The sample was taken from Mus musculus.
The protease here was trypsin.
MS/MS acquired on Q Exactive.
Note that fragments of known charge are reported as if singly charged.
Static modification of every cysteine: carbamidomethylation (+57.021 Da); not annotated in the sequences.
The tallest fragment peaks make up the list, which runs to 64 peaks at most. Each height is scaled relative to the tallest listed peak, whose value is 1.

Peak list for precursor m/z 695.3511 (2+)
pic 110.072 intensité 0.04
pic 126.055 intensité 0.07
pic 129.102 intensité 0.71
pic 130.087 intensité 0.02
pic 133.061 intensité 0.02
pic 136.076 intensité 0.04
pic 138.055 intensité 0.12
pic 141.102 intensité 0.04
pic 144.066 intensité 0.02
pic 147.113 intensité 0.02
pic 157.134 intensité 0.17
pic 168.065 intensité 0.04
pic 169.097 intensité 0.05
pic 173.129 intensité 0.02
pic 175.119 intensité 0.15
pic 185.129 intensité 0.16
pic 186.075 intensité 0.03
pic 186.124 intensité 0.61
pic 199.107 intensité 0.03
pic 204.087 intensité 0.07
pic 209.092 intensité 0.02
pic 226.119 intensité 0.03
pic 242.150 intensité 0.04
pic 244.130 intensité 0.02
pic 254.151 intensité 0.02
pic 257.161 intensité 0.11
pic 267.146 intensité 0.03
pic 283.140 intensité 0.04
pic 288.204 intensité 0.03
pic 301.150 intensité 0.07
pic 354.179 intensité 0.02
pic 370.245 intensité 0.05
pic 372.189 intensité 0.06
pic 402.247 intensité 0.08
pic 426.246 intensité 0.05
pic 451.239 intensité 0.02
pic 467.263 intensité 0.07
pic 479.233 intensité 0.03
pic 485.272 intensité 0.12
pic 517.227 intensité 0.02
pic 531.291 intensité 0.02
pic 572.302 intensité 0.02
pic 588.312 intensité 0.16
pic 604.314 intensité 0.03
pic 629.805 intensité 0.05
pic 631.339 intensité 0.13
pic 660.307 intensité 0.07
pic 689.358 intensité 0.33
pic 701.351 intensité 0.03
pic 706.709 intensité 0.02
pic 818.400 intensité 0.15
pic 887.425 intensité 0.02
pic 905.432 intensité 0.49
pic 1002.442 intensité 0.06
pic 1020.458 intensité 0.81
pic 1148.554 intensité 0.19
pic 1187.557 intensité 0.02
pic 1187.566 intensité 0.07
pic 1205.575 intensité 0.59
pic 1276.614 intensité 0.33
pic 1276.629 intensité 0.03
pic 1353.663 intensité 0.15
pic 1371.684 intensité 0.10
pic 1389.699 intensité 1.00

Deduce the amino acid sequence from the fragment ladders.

The precursor is at m/z 695.3511, its charge is 2+, and its neutral mass is 1388.688 Da.

The y series is read from the C-terminus and starts from water plus a proton (19.018):
y1 175.119: +156.101 = R
y2 288.204: +113.085 = L/I
y3 402.247: +114.043 = N
y4 531.291: +129.044 = E
y5 588.312: +57.021 = G
y6 689.358: +101.046 = T
y7 818.400: +129.042 = E
y8 905.432: +87.032 = S
y9 1020.458: +115.026 = D
y10 1148.554: +128.096 = K
y11 1205.575: +57.021 = G
y12 1276.614: +71.039 = A
Subtracting the last y ion from MH+: 113.08 = L/I

b ions in order from the N-terminus, measured from a proton (1.007):
b2 185.129: +184.122 = possibly A + L/I (order not shown)
b3 242.150: +57.021 = G
b4 370.245: +128.095 = K
b5 485.272: +115.027 = D
b6 572.302: +87.030 = S
b7 701.351: +129.049 = E

matched_peptide = LAGKDSETGENIR; calculated_mass = 1388.690 Da. These steps cannot tell L from I.

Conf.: 99%
Peak identities: 175.119 (y1), 288.204 (y2), 402.247 (y3), 531.291 (y4), 588.312 (y5), 689.358 (y6), 818.400 (y7), 905.432 (y8), 1020.458 (y9), 1148.554 (y10), 1205.575 (y11), 1276.614 (y12), 185.129 (b2), 242.150 (b3), 370.245 (b4), 485.272 (b5), 572.302 (b6), 701.351 (b7), 887.425 (y8-H2O), 1002.442 (y9-H2O), 1187.566 (y11-H2O), 629.805 (y12-H2O++), 467.263 (b5-H2O), 157.134 (a2), 1389.699 (p), 186.124 (internal-GK), 244.130 (internal-KD), 257.161 (internal-AGK), 301.150 (internal-GKD), 372.189 (internal-AGKD)